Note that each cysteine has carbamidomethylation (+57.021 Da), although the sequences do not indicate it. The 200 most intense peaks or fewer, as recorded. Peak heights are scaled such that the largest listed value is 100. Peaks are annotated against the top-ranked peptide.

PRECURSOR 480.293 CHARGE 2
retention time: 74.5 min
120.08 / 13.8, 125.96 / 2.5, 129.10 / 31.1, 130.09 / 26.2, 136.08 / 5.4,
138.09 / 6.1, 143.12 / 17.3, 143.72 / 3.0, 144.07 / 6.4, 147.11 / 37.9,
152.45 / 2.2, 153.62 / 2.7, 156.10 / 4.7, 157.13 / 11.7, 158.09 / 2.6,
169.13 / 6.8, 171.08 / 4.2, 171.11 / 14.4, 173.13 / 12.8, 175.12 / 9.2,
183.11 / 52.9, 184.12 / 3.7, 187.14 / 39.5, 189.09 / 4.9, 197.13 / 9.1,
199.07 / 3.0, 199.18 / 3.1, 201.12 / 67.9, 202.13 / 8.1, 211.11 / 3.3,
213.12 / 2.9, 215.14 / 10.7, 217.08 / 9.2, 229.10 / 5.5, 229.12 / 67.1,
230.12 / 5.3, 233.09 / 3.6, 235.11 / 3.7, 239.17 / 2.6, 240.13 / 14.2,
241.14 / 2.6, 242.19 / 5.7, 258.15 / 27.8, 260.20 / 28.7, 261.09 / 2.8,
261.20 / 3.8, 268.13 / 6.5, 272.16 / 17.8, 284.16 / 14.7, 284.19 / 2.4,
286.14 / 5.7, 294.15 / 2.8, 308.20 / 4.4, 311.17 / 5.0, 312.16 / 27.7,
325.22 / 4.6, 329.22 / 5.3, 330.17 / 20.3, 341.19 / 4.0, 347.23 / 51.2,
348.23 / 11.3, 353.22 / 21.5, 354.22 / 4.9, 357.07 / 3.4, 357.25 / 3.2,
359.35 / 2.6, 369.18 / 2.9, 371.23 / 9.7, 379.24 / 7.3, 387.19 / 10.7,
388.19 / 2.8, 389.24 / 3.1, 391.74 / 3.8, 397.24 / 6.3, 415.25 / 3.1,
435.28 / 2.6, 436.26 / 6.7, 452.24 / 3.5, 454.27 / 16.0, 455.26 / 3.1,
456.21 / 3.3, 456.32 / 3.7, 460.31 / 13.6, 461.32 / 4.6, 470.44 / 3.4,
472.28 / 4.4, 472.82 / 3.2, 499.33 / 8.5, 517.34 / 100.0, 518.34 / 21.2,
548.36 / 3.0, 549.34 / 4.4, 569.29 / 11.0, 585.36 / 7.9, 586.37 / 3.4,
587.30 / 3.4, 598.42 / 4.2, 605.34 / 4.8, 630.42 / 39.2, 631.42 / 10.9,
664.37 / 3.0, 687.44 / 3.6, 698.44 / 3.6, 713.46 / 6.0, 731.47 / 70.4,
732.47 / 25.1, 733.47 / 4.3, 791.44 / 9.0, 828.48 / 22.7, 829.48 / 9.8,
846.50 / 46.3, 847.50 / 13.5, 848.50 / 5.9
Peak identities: y1 +K 147.11, y2 +L 260.20, y3 +S 347.23, y4 +L 460.31, y5 +G 517.34, y6 +L 630.42, y7 +T 731.47, y8 +D 846.50, b2 +LD 229.12, b3 +T 330.17, y1-H2O 129.10, y1-NH3 130.09, y2-H2O 242.19, y3-H2O 329.22, y5-H2O 499.33, y7-H2O 713.46, y8-H2O 828.48, b2-H2O 211.11, b3-H2O 312.16, a2 201.12, int. LG-CO 143.12, int. LG 171.11, int. TL-CO 187.14, int. DT-CO 189.09, int. TL-H2O 197.13, int. DT-H2O 199.07, int. TL 215.14, int. DT 217.08, int. GLS-H2O 240.13, int. GLS 258.15, int. TLG 272.16, int. LGLS 371.23, int. DTLG 387.19, a2 M+1 202.13, b2 M+1 230.12, int. GLS-H2O M+1 241.14, y2 M+1 261.20, y3 M+1 348.23, int. DTLG M+1 388.19, y4 M+1 461.32, y5 M+1 518.34, y6 M+1 631.42, y7 M+1 732.47, y7 M+2 733.47, y8-H2O M+1 829.48, y8 M+1 847.50, y8 M+2 848.50
Putative peptide: LDTLGLSLK
Confidence in the match: confident, 99%
PTMs: none; Molecular formula: C43H78N10O14; Monoisotopic mass: 958.5699 Da; Explained intensity: 71%; Cleavages seen: 8 of 8; Order taken from the database: none

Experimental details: Sample details: organism: Clostridium kluyveri-dominated enrichment culture; material: cell pellet; medium: mineral medium. For digestion, trypsin was used. How were the spectra acquired? On Q Exactive, using HCD.